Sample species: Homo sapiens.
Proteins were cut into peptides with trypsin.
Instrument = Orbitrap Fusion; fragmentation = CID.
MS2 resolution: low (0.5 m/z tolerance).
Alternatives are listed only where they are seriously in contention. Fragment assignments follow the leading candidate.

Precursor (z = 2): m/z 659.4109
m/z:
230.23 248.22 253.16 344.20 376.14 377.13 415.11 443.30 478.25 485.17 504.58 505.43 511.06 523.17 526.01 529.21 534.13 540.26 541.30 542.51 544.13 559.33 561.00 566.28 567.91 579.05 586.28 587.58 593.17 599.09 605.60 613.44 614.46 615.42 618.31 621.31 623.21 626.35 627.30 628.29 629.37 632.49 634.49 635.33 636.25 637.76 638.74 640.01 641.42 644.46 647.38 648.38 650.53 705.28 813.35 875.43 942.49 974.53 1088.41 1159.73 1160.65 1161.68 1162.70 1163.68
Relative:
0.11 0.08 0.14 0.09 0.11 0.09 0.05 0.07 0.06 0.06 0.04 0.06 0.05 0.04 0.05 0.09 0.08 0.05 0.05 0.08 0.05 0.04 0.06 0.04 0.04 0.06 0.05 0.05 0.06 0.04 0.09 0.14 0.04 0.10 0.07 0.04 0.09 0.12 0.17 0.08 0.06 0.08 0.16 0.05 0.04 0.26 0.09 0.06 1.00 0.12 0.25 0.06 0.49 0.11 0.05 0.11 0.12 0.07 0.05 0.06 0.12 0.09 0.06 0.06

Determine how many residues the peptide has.
The peptide has 7 residues.

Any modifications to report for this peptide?
Yes, it carries a TMT 6/10/11-plex tag on the N-terminus, acetylation on K3 and a TMT 6/10/11-plex tag on K7.

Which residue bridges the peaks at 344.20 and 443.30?
The residue mass of valine (V) is 99.07, which matches the gap of 99.10.

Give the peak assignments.
376.14 is y1 +K[TMT6plex]; 505.43 is y2 +E; 618.31 is y3 +L; 705.28 is y4 +S; 875.43 is y5 +K[Acetyl]; 974.53 is y6 +V; 344.20 is b1 +[TMT6plex]-N; 443.30 is b2 +V; 613.44 is b3 +K[Acetyl]; 813.35 is b5 +SL; 942.49 is b6 +E; 415.11 is a2; 650.53 is parent-H2O²⁺; 614.46 is b3+i

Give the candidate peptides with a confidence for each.
[TMT6plex]-NVK[Acetyl]SLEK[TMT6plex] (0.99)

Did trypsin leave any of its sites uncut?
None were missed.

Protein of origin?
Small ribosomal subunit protein uS10 (RPS20, P60866), residues 28 to 34.

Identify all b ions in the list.
b1, b2, b3, b5 and b6.